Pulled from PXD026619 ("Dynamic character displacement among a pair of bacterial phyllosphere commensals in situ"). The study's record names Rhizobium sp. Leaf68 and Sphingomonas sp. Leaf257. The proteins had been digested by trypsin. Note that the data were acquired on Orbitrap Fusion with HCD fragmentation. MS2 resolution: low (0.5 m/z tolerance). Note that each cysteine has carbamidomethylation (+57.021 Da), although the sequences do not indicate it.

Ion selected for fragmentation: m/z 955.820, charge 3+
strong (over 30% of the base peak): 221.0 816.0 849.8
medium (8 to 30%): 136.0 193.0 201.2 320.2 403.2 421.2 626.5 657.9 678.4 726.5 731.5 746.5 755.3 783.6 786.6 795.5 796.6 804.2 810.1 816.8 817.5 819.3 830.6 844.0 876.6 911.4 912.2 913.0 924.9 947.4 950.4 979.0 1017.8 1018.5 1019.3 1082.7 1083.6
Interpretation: GYVTPALENVALWHERDISHSSVER (confidence 90%)
Calculated monoisotopic mass: 2864.4206 Da | Matched intensity: 53% | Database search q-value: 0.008
Fragment matches: 403.2 = y(3), 657.9 = y(11)²⁺, 726.5 = y(12)²⁺, 819.3 = y(13)²⁺, 911.4 = y(15)²⁺, 1018.5 = y(17)²⁺, 1082.7 = y(18)²⁺, 816.0 = y(21)³⁺, 849.8 = y(22)³⁺, 221.0 = b(2), 320.2 = b(3), 421.2 = b(4), 193.0 = a(2), 136.0 = immonium Y